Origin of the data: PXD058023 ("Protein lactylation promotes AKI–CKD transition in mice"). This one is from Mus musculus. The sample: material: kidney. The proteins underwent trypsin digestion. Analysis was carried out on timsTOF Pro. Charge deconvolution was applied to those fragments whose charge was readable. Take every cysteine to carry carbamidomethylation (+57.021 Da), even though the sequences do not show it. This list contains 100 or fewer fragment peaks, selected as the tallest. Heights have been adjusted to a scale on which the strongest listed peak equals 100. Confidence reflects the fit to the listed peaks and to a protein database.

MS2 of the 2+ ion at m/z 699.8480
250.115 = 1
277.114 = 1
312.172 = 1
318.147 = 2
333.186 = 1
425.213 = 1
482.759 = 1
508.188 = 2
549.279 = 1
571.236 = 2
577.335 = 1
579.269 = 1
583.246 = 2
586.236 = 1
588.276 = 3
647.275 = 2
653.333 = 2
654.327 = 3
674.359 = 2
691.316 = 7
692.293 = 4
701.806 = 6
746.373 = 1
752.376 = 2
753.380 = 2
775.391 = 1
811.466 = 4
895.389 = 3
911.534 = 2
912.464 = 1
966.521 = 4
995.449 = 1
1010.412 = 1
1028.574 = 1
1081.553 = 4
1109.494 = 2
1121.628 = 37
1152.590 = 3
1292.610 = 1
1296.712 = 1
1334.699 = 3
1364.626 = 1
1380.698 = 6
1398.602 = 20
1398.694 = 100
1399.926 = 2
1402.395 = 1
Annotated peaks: y3 425.21, y5 653.33, y7 966.52, y8 1081.55, y9 1152.59, b3 318.15, b6 746.37, p 1398.69
Suggested sequence: M[+15.9949]VADK[+86.0368]VEVYSR
Reliability: uncertain, 40%
Also possible: n/a